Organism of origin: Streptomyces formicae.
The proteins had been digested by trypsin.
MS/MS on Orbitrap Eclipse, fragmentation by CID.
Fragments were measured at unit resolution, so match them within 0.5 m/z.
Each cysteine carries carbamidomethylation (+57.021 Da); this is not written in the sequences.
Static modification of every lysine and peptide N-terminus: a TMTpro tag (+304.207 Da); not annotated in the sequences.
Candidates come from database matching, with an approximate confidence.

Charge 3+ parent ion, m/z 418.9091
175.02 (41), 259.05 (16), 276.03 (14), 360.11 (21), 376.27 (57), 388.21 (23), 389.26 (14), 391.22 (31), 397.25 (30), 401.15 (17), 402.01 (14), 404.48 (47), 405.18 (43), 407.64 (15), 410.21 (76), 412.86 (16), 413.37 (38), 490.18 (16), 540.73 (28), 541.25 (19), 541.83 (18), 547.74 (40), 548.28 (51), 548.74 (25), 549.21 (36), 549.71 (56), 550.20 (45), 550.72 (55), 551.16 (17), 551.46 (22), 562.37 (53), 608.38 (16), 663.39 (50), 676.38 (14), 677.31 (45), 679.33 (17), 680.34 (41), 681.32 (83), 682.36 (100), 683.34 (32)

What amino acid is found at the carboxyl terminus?
Arginine, i.e. R.

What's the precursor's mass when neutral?
That works out to 1253.705 Da: (m/z − 1.00728) × 3.

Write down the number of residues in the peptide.
7 residues in total.

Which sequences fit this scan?
REEFITR
Posterior probability: 95%

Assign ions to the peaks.
175.02 = y1, 259.05 = y2-NH3, 276.03 = y2, 360.11 = b3 2+, 412.86 = precursor-H2O 3+, 490.18 = b5 2+, 540.73 = b6 2+, 562.37 = a2

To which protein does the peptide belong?
J domain-containing protein (J4032_00335, A0ABY3WHV4), residues 206 to 212 (other genes whose proteins hold it: 1).

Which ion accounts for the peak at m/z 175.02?
The ion y1 accounts for m/z 175.02: the last residue (R), charge 1+.

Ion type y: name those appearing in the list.
y1 and y2.

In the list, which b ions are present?
b3, b5 and b6.